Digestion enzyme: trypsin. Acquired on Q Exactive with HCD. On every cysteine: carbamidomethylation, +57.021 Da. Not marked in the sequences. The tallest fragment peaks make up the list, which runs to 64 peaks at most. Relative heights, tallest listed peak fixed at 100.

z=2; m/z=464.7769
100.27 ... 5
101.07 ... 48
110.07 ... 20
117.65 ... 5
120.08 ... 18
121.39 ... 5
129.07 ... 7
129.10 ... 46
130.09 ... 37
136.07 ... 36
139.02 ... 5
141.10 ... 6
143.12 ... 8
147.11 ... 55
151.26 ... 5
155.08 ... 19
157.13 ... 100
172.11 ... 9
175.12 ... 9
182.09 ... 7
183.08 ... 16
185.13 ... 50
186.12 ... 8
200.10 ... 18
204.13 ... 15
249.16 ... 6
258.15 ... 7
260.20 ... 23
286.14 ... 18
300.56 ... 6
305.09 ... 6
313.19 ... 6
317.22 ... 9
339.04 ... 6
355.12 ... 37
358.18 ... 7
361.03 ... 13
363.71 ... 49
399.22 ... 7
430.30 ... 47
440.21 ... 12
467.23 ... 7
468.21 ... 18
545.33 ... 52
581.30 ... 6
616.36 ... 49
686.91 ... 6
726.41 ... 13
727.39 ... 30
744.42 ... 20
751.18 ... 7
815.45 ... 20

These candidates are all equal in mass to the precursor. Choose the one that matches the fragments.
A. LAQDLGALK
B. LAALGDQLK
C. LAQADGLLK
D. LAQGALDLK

Answer C: LAQADGLLK. For the b and y ions, the match counts are 7 for A, 5 for B, 9 for C and 7 for D.

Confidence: near certain
Identified fragments:
- a2, 157.13
- y1, 147.11
- y5, 545.33
- b2, 185.13
- y7-H2O^2, 363.71
- y6, 616.36
- imm(Q), 101.07
- y4, 430.30
- y1-H2O, 129.10
- y1-NH3, 130.09
- y7-NH3, 727.39
- y2, 260.20
- y7, 744.42
- y8, 815.45
- int(DGL), 286.14
- int(AQ), 200.10
- y7-H2O, 726.41
- int(AQ-CO), 172.11
- y8-H2O^2, 399.22
- b3, 313.19